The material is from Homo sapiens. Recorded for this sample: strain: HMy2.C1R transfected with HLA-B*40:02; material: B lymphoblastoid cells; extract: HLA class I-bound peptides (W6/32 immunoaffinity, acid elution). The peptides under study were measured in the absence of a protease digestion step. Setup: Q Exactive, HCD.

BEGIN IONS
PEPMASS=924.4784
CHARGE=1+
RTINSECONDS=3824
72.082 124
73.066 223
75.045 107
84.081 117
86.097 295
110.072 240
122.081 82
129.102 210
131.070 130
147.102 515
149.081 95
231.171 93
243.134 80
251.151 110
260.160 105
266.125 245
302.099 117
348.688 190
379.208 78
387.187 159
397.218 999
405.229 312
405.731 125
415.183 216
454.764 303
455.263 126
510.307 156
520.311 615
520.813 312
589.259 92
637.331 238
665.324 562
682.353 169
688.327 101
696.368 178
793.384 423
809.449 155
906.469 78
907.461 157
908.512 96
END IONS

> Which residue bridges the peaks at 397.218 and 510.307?
Observed 113.089, residue mass 113.084, matched to leucine or isoleucine (L/I).

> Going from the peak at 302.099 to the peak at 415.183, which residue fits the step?
The peaks are 113.084 apart, matching leucine or isoleucine (L/I) with residue mass 113.084.

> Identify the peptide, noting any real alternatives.
GEDIIHQL
Confidence: very likely

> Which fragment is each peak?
[(86.097, "L/I immonium"), (110.072, "H immonium"), (260.160, "y2"), (302.099, "b3"), (379.208, "y3-H2O"), (387.187, "a4"), (397.218, "y3"), (415.183, "b4"), (510.307, "y4"), (637.331, "a6"), (665.324, "b6"), (793.384, "b7"), (906.469, "prec-H2O")]

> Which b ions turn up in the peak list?
b3, b4, b6 and b7.

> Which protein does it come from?
WD repeat-containing protein 75 (WDR75, Q8IWA0), residues 801 to 808.